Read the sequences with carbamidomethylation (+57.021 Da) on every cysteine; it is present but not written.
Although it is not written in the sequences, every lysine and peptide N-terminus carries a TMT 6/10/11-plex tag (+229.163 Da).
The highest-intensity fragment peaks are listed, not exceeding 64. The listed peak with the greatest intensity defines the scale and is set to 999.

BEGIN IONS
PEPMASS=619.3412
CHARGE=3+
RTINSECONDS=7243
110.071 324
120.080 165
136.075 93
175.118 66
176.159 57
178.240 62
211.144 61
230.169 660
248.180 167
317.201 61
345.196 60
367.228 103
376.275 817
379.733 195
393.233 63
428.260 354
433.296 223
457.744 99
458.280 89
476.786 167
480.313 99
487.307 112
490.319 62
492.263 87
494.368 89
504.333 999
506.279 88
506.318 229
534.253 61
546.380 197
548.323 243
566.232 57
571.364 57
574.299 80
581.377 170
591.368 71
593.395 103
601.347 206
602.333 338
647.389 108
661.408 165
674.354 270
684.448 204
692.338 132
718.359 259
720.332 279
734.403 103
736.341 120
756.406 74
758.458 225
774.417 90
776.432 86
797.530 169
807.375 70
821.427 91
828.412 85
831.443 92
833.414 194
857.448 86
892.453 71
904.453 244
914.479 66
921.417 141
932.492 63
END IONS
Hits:
#1 SCGWLAPPPN[+0.9840]GLK - 99%
Calculated monoisotopic mass: 1855.0068 Da
Share of listed intensity explained: 35%
Source protein: Sushi domain containing 2 (SUSD2, A0ABI7ZJR8)
Organism: Felis catus
Measured neutral mass: 1855.002 Da
Matched peaks: y1 376.275, intact tag 230.169, y6 2+ 428.260, b4 720.332, b6 904.453, y5 758.458, y3 546.380, y5 2+ 379.733, b5 833.414, y7 2+ 476.786, y4 661.408, a4 692.338, b3 534.253, b1 317.201

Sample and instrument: In terms of species, the sample is from Felis catus. Conditions of this sample: material: kidney cortex. The digesting enzyme was trypsin. Acquisition instrument: Orbitrap Fusion Lumos.